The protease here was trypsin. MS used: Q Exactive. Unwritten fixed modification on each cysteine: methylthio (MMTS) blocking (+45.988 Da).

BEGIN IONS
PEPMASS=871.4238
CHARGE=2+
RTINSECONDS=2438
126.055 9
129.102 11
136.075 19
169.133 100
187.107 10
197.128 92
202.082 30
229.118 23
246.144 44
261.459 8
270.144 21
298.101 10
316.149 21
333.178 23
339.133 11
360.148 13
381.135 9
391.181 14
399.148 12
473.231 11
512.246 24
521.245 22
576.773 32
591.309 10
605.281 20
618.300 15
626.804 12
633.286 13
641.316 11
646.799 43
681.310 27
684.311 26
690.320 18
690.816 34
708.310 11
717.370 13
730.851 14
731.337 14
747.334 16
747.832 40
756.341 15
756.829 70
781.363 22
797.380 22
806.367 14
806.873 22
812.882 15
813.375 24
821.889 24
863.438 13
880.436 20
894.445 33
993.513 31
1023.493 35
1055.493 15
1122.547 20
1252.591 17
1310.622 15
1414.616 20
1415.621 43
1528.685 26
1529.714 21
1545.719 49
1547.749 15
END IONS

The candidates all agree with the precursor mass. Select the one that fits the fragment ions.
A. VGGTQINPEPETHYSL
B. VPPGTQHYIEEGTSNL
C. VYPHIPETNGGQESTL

VPPGTQHYIEEGTSNL, labeled B. Ion matches (b and y): 3 for A, 9 for B and 1 for C.

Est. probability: 99%
Peak labels: immonium Y (136.075); a2 (169.133); b2 (197.128); y2-17 (229.118); y2 (246.144); y3-17 (316.149); y3 (333.178); y5-18 (473.231); PGTQH internal (521.245); PPGTQH internal (618.300); PGTQHY internal (684.311); b7 (717.370); y15-18(2+) (812.882); y15-17(2+) (813.375); y15(2+) (821.889); b8 (880.436); b9 (993.513); b10 (1122.547); y14-17 (1528.685); y14 (1545.719)